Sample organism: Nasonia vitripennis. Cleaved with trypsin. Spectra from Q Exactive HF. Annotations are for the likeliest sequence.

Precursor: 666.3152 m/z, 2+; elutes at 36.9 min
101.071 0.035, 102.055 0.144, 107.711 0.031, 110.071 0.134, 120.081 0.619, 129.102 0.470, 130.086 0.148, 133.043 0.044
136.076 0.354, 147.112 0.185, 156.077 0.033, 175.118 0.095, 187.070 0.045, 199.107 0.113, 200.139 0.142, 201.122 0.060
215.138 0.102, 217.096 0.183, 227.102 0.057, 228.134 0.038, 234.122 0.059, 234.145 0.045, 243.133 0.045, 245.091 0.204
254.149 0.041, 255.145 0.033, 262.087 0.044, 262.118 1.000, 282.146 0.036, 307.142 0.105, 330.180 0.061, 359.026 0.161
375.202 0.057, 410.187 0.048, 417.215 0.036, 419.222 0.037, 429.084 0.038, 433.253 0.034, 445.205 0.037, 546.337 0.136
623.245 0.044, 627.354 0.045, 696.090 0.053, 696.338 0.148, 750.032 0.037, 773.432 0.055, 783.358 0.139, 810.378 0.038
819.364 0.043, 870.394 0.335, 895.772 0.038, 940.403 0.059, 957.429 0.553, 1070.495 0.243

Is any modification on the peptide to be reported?
No modification to report.

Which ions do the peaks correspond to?
F immonium: 120.081
y1-H2O: 129.102
y1-NH3: 130.086
Y immonium: 136.076
y1: 147.112
y2-H2O: 200.139
y2-NH3: 201.122
internal NI: 228.134
a2: 234.122
b2-NH3: 245.091
b2: 262.118
b3: 375.202
y4: 419.222
b4-NH3: 445.205
y6: 696.338
y7: 783.358
y8: 870.394
y9-NH3: 940.403
y9: 957.429
y10: 1070.495

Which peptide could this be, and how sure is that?
FNISSSYNNSAK
Confidence: confident

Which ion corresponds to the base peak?
The identity of the m/z 262.118 peak is b2: the first 2 residues (FN), charge 1+.